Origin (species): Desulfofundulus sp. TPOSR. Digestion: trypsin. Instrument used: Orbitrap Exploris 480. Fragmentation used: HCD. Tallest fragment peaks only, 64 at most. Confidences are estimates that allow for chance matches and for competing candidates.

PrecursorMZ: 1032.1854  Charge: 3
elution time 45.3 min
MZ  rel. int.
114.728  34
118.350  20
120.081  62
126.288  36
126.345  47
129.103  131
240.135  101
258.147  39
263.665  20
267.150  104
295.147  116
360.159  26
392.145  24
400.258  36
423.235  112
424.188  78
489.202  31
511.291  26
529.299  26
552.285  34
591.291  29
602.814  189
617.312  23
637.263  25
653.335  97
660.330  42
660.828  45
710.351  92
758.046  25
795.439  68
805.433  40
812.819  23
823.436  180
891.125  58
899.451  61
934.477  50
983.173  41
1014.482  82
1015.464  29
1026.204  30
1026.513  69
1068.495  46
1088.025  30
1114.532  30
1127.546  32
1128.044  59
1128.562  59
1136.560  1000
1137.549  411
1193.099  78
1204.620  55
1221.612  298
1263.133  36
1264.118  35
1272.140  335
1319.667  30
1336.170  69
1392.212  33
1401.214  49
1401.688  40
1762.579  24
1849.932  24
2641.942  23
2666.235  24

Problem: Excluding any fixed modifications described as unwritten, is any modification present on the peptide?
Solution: The answer is no.

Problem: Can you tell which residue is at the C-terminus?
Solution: Residue: arginine (R).

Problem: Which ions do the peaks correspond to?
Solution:
mz,ion
423.235,y3 +TFR
1204.620,y9
602.814,y9^2
660.330,y10^2 +D
899.451,y14^2
1014.482,y16^2 +TE
1088.025,y17^2 +F
1136.560,y18^2 +P
1193.099,y19^2 +I
1221.612,y20^2 +G
1272.140,y21^2 +T
1336.170,y22^2 +K
891.125,y22^3
295.147,b2 +FF
424.188,b3 +E
552.285,b4 +K
653.335,b5 +T
710.351,b6 +G
823.436,b7 +I
1127.546,y18-18^2
1128.044,y18-17^2
1263.133,y21-18^2
1392.212,y23-17^2
805.433,b7-18
267.150,a2
795.439,a7
1026.513,parent-17^3
240.135,int. EK-18
258.147,int. EK
400.258,int. KTGI
120.081,imm. F
660.828,y10^2 isotope

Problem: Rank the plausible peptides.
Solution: FFEKTGIPFTEHLIDDYRLAYDTFR
Chance of being right: 99%